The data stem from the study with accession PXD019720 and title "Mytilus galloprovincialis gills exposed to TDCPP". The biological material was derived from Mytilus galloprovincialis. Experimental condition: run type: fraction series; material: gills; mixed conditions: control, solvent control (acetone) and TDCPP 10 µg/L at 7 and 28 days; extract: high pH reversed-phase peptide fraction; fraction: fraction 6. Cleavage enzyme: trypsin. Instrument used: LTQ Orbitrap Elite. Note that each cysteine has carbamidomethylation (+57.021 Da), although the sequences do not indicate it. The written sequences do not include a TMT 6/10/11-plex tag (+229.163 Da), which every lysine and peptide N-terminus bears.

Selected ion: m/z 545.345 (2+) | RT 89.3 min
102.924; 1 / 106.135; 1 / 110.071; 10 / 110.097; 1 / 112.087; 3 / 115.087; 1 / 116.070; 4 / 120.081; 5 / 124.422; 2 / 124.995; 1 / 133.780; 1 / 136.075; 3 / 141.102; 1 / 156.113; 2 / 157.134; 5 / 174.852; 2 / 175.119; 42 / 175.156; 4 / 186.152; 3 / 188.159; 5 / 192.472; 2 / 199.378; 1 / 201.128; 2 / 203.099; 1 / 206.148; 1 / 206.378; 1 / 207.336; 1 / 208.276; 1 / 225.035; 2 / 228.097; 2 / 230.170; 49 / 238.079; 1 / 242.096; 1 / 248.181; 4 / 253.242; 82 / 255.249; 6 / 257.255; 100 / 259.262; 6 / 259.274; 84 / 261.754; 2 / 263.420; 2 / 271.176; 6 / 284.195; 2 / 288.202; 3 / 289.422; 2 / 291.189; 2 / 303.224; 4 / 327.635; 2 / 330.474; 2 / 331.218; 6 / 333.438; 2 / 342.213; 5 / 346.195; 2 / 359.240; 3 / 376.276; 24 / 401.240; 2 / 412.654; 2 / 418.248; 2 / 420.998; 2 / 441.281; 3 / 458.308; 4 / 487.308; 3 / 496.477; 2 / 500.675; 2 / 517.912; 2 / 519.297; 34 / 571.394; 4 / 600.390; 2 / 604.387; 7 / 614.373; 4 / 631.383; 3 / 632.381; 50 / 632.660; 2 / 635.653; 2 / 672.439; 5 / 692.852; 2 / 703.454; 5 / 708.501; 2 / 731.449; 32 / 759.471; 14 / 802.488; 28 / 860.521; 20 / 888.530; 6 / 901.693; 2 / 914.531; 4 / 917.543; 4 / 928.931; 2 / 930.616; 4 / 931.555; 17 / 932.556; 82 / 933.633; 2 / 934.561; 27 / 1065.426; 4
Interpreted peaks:
- 175.12: y1+
- 288.20: y2+
- 359.24: y3+
- 458.31: y4+
- 571.39: y5+
- 672.44: y6+
- 759.47: y7+
- 331.22: b1+
- 418.25: b2+
- 519.30: b3+
- 632.38: b4+
- 731.45: b5+
- 802.49: b6+
- 271.18: y2-NH3+
- 342.21: y3-NH3+
- 441.28: y4-NH3+
- 614.37: b4-H2O+
- 303.22: a1+
- 604.39: a4+
- 703.45: a5+
- 284.20: int(IVA)
- 401.24: int(STIV)
- 112.09: Imm-R-NH3
- 230.17: tag ion
Sequence: TSTIVALR
Certainty: firm, 99%
Modified residues: only the fixed ones
Theoretical neutral mass: 1088.6756 Da
Intensity explained: 35%
Bond coverage: 7 of 7
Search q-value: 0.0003
Source protein: Hypoxia up-regulated protein 1 (MGAL_10B092176A, A0A8B6D4X4)
Location: 58-65
Protein's organism: Mytilus galloprovincialis
Residues whose order the peaks leave open: none